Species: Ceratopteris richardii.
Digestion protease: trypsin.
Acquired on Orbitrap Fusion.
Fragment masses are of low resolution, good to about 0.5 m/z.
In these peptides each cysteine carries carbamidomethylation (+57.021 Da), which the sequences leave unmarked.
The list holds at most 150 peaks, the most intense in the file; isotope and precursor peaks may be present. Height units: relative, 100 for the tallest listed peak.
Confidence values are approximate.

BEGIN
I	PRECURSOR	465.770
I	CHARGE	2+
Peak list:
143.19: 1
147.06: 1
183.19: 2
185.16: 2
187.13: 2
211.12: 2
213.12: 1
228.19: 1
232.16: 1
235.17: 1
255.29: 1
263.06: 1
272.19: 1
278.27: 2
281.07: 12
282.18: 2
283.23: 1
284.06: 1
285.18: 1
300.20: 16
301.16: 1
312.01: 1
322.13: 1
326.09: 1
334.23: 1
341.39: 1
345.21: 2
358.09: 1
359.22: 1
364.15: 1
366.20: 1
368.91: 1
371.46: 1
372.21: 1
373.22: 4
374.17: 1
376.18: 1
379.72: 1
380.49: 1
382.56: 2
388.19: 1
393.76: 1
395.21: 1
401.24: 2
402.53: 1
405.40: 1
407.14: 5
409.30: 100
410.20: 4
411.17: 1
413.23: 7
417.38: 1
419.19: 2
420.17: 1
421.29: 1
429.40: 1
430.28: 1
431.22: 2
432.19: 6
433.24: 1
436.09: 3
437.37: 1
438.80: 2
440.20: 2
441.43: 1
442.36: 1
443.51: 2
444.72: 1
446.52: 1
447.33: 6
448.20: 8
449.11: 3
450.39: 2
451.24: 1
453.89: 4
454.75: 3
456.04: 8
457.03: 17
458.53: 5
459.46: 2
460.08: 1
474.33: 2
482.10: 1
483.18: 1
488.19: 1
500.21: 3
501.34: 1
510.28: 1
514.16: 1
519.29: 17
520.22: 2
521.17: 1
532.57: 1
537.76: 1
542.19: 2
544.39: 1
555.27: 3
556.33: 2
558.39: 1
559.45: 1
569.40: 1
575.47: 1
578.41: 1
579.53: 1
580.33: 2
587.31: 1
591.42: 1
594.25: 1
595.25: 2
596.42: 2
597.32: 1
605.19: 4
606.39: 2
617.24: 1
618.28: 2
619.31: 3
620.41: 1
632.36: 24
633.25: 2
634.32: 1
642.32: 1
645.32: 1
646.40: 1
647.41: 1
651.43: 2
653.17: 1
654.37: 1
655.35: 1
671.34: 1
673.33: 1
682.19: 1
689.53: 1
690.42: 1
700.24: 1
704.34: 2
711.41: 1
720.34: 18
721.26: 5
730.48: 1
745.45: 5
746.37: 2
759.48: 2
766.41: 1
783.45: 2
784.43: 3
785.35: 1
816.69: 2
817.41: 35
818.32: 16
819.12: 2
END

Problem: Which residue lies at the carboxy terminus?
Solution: Lysine, symbol K.

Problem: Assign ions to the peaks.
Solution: [(183.19, "a2"), (211.12, "b2"), (373.22, "y3"), (374.17, "y3 isotope"), (409.30, "y7++"), (474.33, "y4"), (720.34, "y6"), (721.26, "y6 isotope"), (784.43, "b7"), (785.35, "b7 isotope"), (817.41, "y7"), (818.32, "y7 isotope")]

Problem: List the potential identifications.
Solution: IPDMTIIK
Est. probability: 0.99

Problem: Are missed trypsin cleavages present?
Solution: None present.

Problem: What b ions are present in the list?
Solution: b2 and b7.

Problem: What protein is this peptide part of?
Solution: NAD-dependent epimerase/dehydratase domain-containing protein (KP509_20G021800, A0A8T2SFF7), residues 341 to 348 (other genes whose proteins hold it: 1).